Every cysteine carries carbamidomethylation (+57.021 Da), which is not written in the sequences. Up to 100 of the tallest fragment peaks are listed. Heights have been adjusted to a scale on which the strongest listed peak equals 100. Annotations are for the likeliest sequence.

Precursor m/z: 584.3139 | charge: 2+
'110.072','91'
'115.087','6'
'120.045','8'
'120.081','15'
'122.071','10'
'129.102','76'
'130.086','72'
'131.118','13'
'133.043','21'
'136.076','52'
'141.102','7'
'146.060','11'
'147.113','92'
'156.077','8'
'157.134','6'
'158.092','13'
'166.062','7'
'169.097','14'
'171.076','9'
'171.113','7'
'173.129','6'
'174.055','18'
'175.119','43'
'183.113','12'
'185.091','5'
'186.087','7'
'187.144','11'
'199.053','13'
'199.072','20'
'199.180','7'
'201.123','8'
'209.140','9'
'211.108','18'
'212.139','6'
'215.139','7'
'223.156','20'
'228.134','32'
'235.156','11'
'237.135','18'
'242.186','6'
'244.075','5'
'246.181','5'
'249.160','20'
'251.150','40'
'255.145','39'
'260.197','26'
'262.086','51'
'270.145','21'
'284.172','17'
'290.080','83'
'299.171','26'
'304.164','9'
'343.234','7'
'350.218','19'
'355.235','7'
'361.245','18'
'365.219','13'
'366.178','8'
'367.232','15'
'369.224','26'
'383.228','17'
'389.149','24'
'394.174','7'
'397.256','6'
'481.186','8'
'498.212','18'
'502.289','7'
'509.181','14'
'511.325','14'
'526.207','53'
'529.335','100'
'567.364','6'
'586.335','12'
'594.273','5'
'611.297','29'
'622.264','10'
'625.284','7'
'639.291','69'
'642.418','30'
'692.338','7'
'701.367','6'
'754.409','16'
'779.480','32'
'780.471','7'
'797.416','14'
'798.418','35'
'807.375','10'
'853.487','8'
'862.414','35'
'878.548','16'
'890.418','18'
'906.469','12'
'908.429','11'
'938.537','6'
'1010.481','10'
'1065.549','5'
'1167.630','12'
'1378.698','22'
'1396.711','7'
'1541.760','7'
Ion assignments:
  529.335 y5
  147.113 y1
  110.072 immonium H
  290.080 b2
  129.102 y1-H2O
  130.086 y1-NH3
  639.291 b5
  526.207 b4
  262.086 a2
  251.150 internal HL
  779.480 y7
  642.418 y6
  611.297 a5
  260.197 y2
  389.149 b3
  270.145 internal PAT
  133.043 a1
  223.156 internal HL-CO
  350.218 internal VHL
  890.418 b8-H2O
  498.212 a4
  361.245 y3
  237.135 internal VH
  383.228 internal LPAT
  878.548 y8
  169.097 internal PA
  511.325 y5-H2O
  908.429 b8
  187.144 internal TL-CO
  807.375 b7
  209.140 internal VH-CO
  366.178 internal EVH
  141.102 internal PA-CO
  343.234 y3-H2O
  215.139 internal TL
  242.186 y2-H2O
Likeliest peptide: CEVHLPATLK (confidence 0.99)
Modified residues: only the fixed ones; Elemental formula: C51H86N14O15S; Precursor error: +1.3 ppm; Backbone bonds with an ion: 7 of 9; Neutral mass: 1166.613 Da; Order not shown by the fragments: C1-E2, P6-A7

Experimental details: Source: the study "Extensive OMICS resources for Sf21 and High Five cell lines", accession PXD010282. The study covers Spodoptera frugiperda and Trichoplusia ni. Conditions of this sample: strain: Sf21; material: cells; extract: tryptic peptides, high pH reversed-phase prefractionated; method: MaxQuant Andromeda peak list, HCD FTMS. Digestion: trypsin. Fragment peaks have been charge-reduced to 1+ wherever their charge could be determined.